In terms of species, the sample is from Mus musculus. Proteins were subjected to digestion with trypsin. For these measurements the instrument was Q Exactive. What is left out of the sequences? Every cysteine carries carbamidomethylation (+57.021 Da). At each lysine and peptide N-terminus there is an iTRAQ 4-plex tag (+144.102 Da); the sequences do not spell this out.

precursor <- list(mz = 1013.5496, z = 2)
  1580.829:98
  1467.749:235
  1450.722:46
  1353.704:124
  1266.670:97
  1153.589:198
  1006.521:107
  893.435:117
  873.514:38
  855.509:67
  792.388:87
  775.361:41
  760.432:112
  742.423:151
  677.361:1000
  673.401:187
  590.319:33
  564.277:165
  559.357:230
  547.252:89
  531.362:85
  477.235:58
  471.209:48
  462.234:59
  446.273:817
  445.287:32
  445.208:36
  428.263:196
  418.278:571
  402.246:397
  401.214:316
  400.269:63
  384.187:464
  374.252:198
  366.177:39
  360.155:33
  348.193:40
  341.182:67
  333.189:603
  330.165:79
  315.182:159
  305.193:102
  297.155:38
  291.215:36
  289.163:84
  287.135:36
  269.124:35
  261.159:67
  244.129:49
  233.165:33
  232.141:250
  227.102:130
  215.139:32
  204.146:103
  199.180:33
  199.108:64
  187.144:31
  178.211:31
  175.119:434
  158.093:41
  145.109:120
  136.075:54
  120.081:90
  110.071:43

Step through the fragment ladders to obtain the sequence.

The precursor, m/z 1013.5496 with charge state 2+, has neutral mass 2025.085 Da.

y series | from C-terminus | start H2O + H+ (19.018):
y1 175.119: +156.101 = R
y3 401.214: +226.095 = perhaps E + P (order unknown)
y4 564.277: +163.063 = Y
y5 677.361: +113.084 = L/I
y6 792.388: +115.027 = D
y7 893.435: +101.047 = T
y8 1006.521: +113.086 = L/I
y9 1153.589: +147.068 = F
y10 1266.670: +113.081 = L/I
y11 1353.704: +87.034 = S
y12 1467.749: +114.045 = N
y13 1580.829: +113.080 = L/I
MH+ - last y ion: 445.26 = an open gap

b-ion ladder, read starting at the N-terminus, from a single proton (1.007):
b1 232.141: +231.134 = S with the terminal +144.10
b2 333.189: +101.048 = T
b3 446.273: +113.084 = L/I
b4 559.357: +113.084 = L/I
b5 673.401: +114.044 = N
b6 760.432: +87.031 = S
b7 873.514: +113.082 = L/I

Together the steps give STLLNSLFLTDLY<gap 226.095>R, with each open stretch written as its mass. Each L may be isoleucine.

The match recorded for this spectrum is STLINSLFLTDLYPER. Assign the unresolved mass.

- PE: calculated 226.095, observed 226.095
Its calculated mass is 2025.090 Da, and the precursor gives 2025.085.

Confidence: very high, 99%
Assigned peaks:
- 175.119: y1
- 401.214: y3
- 564.277: y4
- 677.361: y5
- 792.388: y6
- 893.435: y7
- 1006.521: y8
- 1153.589: y9
- 1266.670: y10
- 1353.704: y11
- 1467.749: y12
- 1580.829: y13
- 232.141: b1
- 333.189: b2
- 446.273: b3
- 559.357: b4
- 673.401: b5
- 760.432: b6
- 873.514: b7
- 158.093: y1-17
- 287.135: y2-17
- 384.187: y3-17
- 547.252: y4-17
- 775.361: y6-17
- 1450.722: y12-17
- 315.182: b2-18
- 428.263: b3-18
- 742.423: b6-18
- 855.509: b7-18
- 204.146: a1
- 305.193: a2
- 418.278: a3
- 531.362: a4
- 187.144: internal-TL-28
- 199.108: internal-PE-28
- 215.139: internal-TL
- 227.102: internal-PE
- 233.165: internal-LF-28
- 261.159: internal-LF
- 330.165: internal-LTD
- 348.193: internal-SLF
- 462.234: internal-NSLF
- 477.235: internal-FLTD
- 120.081: F immonium
- 136.075: Y immonium
- 145.109: intact tag